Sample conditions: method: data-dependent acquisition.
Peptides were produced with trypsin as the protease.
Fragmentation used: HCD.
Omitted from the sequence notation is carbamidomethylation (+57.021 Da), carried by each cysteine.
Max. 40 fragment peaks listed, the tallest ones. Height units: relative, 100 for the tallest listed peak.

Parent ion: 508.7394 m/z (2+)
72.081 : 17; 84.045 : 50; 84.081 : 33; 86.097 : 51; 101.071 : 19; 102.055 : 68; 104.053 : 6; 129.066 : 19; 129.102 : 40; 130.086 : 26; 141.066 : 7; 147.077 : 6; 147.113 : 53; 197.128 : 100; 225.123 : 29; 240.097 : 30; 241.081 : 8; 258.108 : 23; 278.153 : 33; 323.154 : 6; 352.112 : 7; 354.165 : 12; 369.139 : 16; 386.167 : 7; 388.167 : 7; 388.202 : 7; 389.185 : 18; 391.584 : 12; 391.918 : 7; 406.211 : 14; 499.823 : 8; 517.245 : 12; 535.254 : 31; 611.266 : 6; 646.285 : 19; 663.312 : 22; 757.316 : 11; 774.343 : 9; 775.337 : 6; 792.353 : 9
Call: [-17.0265]-QIEQEQMK, probability 0.50 or [-17.0265]-QLEQEQMK, probability 0.50
These differ only by I and L, which have the same mass.
Assignments, taking the likeliest candidate: [(197.128, "a2"), (102.055, "imm. E"), (147.113, "y1"), (86.097, "imm. L/I"), (84.045, "a1"), (129.102, "y1-H2O"), (84.081, "imm. K-NH3"), (278.153, "y2"), (535.254, "y4"), (240.097, "int. EQ-H2O"), (225.123, "b2"), (130.086, "y1-NH3"), (258.108, "int. EQ"), (663.312, "y5"), (101.071, "imm. Q"), (646.285, "y5-NH3"), (389.185, "y3-NH3"), (406.211, "y3"), (354.165, "b3"), (517.245, "y4-H2O"), (792.353, "y6"), (774.343, "y6-H2O"), (388.202, "y3-H2O"), (388.167, "y6-NH3²⁺"), (386.167, "int. QEQ"), (611.266, "b5"), (104.053, "imm. M"), (323.154, "y5-H2O²⁺")]